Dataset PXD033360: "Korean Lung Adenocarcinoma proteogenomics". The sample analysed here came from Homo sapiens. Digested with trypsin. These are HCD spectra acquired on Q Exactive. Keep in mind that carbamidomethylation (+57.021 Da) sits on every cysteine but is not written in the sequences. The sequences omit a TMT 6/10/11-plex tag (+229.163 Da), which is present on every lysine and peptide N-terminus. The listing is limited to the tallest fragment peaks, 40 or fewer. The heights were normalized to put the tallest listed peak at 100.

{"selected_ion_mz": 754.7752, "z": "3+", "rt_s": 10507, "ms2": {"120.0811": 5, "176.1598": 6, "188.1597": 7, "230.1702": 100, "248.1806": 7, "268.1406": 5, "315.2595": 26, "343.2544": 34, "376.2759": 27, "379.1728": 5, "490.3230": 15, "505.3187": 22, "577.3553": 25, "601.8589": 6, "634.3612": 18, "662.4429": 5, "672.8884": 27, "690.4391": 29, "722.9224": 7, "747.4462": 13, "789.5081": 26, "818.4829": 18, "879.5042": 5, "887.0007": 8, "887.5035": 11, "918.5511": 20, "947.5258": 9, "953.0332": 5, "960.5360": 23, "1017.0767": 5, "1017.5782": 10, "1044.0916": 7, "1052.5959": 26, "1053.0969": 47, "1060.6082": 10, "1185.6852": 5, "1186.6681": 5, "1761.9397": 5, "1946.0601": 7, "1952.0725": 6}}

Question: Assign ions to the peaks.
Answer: 376.28 [y1], 505.32 [y2], 634.36 [y3], 747.45 [y4], 818.48 [y5], 947.53 [y6], 1060.61 [y7], 672.89 [y9++], 887.00 [y13++], 960.54 [y14++], 343.25 [b1], 490.32 [b2], 577.36 [b3], 690.44 [b4], 789.51 [b5], 918.55 [b6], 601.86 [b8++], 722.92 [b10++], 879.50 [b13++], 1185.69 [b8-NH3], 315.26 [a1], 662.44 [a4], 120.08 [Imm-F], 230.17 [tag ion], 887.50 [y13++ isotope]

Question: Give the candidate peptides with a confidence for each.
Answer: IFSIVEQRLEALEEK
Match probability: 99%

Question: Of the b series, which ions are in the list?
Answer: b1, b2, b3, b4, b5, b6, b8, b10 and b13.

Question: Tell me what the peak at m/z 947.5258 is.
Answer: At m/z 947.5258 the ion is y6, which denotes the last 6 residues (EALEEK), charge 1+.

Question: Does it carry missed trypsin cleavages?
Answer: Yes: after R8 (1 in all).

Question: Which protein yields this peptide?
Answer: Histidine--tRNA ligase, cytoplasmic (HARS1, P12081), residues 389 to 403.